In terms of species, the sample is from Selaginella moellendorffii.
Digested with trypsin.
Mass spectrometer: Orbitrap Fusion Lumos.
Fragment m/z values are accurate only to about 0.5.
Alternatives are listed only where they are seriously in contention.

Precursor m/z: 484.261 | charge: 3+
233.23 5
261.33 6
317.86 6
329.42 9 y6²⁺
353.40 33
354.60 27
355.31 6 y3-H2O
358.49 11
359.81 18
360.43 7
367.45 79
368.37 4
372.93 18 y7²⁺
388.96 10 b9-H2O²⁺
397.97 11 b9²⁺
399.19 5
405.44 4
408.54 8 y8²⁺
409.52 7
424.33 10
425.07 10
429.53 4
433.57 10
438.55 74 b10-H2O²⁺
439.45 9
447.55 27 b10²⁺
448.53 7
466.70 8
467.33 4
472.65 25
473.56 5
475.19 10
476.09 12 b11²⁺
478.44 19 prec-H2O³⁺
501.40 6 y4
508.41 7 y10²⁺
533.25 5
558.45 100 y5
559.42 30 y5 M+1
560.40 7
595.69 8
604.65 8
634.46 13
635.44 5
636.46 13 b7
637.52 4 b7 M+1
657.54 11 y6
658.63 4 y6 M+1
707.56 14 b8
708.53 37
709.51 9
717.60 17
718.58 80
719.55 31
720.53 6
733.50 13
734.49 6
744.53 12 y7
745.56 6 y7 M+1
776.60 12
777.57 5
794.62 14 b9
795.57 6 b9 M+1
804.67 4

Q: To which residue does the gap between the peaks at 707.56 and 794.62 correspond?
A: The gap amounts to 87.06; the matching residue is serine (S) at residue mass 87.03.

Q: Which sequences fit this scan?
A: AGAHVTVASVGQEPK, confident

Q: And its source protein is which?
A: DJ-1/PfpI domain-containing protein (SELMODRAFT_112362, D8SAX0), residues 30 to 44.

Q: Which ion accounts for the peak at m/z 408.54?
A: The peak at m/z 408.54 is y8²⁺: the last 8 residues (ASVGQEPK), charge 2+.

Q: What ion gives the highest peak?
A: The identity of the m/z 558.45 peak is y5: the last 5 residues (GQEPK), charge 1+.

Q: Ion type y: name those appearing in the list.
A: y4, y5, y6, y7, y8 and y10.